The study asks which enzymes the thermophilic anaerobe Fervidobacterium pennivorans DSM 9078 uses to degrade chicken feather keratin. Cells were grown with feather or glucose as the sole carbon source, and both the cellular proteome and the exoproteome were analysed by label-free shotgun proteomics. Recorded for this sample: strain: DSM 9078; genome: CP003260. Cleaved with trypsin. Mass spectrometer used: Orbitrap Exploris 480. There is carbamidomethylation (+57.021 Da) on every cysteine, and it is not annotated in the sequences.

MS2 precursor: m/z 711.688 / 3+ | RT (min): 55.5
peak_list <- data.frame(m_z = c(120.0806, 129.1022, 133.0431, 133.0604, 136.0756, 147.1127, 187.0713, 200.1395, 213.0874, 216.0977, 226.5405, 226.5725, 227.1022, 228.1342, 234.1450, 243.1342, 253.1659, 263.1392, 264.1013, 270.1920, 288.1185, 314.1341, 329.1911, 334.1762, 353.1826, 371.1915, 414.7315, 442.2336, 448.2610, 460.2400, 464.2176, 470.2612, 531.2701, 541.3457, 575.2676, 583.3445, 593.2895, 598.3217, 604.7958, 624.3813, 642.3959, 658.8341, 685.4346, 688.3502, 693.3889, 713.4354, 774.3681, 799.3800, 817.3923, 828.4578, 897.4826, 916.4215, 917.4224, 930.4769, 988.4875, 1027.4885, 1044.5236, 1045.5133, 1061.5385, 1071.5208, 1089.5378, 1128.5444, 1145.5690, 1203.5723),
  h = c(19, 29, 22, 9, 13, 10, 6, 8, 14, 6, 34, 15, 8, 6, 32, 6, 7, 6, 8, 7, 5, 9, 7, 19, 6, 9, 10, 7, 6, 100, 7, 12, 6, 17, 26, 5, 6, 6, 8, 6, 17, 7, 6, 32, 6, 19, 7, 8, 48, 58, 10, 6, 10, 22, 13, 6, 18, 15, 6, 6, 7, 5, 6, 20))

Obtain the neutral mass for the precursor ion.
2132.042 Da, which is the difference m/z − 1.00728 multiplied by 3.

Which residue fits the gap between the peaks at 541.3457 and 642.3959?
Peak-to-peak difference 101.0502; matches threonine (T), residue mass 101.0477.

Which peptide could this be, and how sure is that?
LRTGLTADCTNLEIDPESK [almost certain, 99%]

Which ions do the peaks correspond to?
129.1022 is y(1)-H2O, 133.0431 is C(cam) immonium, 147.1127 is y(1), 187.0713 is AD internal, 200.1395 is NL-CO internal, 213.0874 is DP internal, 216.0977 is TN internal, 227.1022 is PE internal, 228.1342 is NL internal, 234.1450 is y(2), 243.1342 is LE internal, 253.1659 is b(2)-NH3, 270.1920 is b(2), 288.1185 is TAD internal, 314.1341 is PES internal, 414.7315 is b(8)^2, 442.2336 is y(4)-H2O, 460.2400 is y(4), 470.2612 is NLEI internal, 541.3457 is b(5), 575.2676 is y(5), 593.2895 is b(11)-H2O^2, 624.3813 is b(6)-H2O, 642.3959 is b(6), 658.8341 is b(12)^2, 685.4346 is a(7), 688.3502 is y(6), 713.4354 is b(7), 799.3800 is y(7)-H2O, 817.3923 is y(7), 828.4578 is b(8), 930.4769 is y(8), 988.4875 is b(9), 1027.4885 is y(9)-NH3, 1044.5236 is y(9), 1061.5385 is a(10), 1071.5208 is b(10)-H2O, 1089.5378 is b(10), 1128.5444 is y(10)-NH3, 1145.5690 is y(10), 1203.5723 is b(11)

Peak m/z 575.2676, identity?
The peak at m/z 575.2676 comes from y(5), that is, the last 5 residues (DPESK), charge 1+.

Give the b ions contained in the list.
b2, b5, b6, b7, b8, b9, b10, b11 and b12.

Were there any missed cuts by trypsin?
1 in total, after R2.

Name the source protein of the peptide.
Electron transfer flavoprotein, alpha subunit (Ferpe_1162, H9UCL8), residues 110 to 128.